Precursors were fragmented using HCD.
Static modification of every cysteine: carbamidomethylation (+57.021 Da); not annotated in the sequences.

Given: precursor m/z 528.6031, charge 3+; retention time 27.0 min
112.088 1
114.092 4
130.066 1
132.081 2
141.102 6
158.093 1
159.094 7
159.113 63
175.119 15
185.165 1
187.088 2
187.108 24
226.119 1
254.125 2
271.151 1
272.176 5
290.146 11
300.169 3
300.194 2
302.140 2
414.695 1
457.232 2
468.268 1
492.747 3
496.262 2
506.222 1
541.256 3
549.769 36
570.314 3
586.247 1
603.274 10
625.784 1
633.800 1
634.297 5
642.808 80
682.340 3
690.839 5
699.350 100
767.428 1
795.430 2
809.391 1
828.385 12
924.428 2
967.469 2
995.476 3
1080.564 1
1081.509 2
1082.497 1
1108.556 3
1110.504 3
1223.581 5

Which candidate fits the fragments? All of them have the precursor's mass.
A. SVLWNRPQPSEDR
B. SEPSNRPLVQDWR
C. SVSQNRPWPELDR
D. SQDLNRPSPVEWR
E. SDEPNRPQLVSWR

Which one? A, SVLWNRPQPSEDR. For the b and y ions, the match counts are 13 for A, 3 for B, 4 for C, 3 for D and 3 for E.

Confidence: 99%
Marked peaks: [(699.35, "y(11)++"), (642.81, "y(10)++"), (159.11, "a(2)"), (549.77, "y(9)++"), (187.11, "b(2)"), (175.12, "y(1)"), (828.39, "y(7)"), (290.15, "y(2)"), (603.27, "y(5)"), (159.09, "immonium W"), (272.18, "internal-LW-CO"), (690.84, "y(11)-NH3++"), (634.30, "y(10)-NH3++"), (492.75, "y(8)++"), (541.26, "y(9)-NH3++"), (570.31, "internal-LWNR"), (300.17, "internal-LW"), (1081.51, "y(9)-NH3"), (300.19, "b(3)"), (457.23, "internal-WNR"), (302.14, "y(5)++"), (967.47, "y(8)-NH3"), (496.26, "internal-NRPQ"), (226.12, "internal-PQ"), (586.25, "y(5)-NH3"), (271.15, "internal-NR"), (506.22, "y(4)"), (158.09, "y(1)-NH3"), (112.09, "immonium R-NH3"), (633.80, "y(10)-H2O++"), (414.70, "y(7)++")]